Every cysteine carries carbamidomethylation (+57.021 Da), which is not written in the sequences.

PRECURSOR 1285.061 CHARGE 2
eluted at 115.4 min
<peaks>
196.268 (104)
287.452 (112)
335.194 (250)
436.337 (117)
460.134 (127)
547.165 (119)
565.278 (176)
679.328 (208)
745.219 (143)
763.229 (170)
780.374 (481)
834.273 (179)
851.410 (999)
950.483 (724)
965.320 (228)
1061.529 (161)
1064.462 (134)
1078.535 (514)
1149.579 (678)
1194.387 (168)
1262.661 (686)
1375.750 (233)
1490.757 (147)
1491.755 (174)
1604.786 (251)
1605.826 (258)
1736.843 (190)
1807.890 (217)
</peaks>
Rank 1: NDDDSSEAMNDILAQVATNTETSK - 99%
Modifications: none; Calculated monoisotopic mass: 2568.1133 Da; Matched intensity: 83%; Cleavages seen: 16 of 23; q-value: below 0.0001
Assignments:
<peaks>
196.268 (104) = unknown
287.452 (112) = unknown
335.194 (250) = y3
436.337 (117) = unknown
460.134 (127) = b4
547.165 (119) = b5
565.278 (176) = y5
679.328 (208) = y6
745.219 (143) = b7-H2O
763.229 (170) = b7
780.374 (481) = y7
834.273 (179) = b8
851.410 (999) = y8
950.483 (724) = y9
965.320 (228) = b9
1061.529 (161) = y10-NH3
1064.462 (134) = unknown
1078.535 (514) = y10
1149.579 (678) = y11
1194.387 (168) = b11
1262.661 (686) = y12
1375.750 (233) = y13
1490.757 (147) = y14
1491.755 (174) = y14 isotope
1604.786 (251) = unknown
1605.826 (258) = unknown
1736.843 (190) = unknown
1807.890 (217) = unknown
</peaks>

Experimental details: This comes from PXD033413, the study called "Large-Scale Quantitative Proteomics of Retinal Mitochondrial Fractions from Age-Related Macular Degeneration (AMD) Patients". Taxonomy: Homo sapiens. Sample conditions: material: retinal pigment epithelium, organelle-enriched fraction; clinical group: no AMD (Minnesota Grading System stage 1). The peptides come from proteins digested with trypsin. Data were collected on Orbitrap Fusion Lumos.